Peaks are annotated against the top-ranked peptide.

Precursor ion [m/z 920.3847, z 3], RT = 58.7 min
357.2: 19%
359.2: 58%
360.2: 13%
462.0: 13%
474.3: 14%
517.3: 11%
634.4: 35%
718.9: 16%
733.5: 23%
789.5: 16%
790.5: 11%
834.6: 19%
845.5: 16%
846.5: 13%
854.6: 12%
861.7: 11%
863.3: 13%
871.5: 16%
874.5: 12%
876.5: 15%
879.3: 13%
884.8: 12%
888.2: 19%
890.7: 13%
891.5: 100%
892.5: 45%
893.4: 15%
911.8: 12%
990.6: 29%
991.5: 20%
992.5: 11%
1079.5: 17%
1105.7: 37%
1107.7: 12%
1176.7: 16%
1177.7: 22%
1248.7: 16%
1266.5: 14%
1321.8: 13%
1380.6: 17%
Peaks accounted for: 357.2 (b3); 359.2 (y3); 360.2 (y3 isotope); 474.3 (y4); 517.3 (b4); 634.4 (y5); 718.9 (b13^2); 733.5 (y6); 789.5 (b7); 834.6 (y7); 874.5 (y8-NH3); 876.5 (b16-H2O^2); 890.7 (b8); 891.5 (y8); 892.5 (y8 isotope); 990.6 (y9); 991.5 (y9 isotope); 1105.7 (y10); 1176.7 (y11); 1248.7 (b11-H2O); 1266.5 (b11); 1380.6 (y13)
Possible peptides:
  QDLC[Carbamidomethyl]GSQTC[Carbamidomethyl]DTLGM[Oxidation]ADVGTVC[Carbamidomethyl]DPSR (very high, 99%)
Mods: carbamidomethylation on C4, carbamidomethylation on C9, oxidation on M14 and carbamidomethylation on C21
Monoisotopic mass: 2758.1303 Da
Precursor mass error: +0.7 ppm
Intensity explained: 69%
Cleavages seen: 16 of 24
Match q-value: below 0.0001
Measured neutral mass: 2758.132 Da

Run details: Enzymatic digestion was performed using trypsin. Mass spectrometer: Orbitrap Eclipse. Low-resolution MS/MS; allow 0.5 m/z on fragment masses.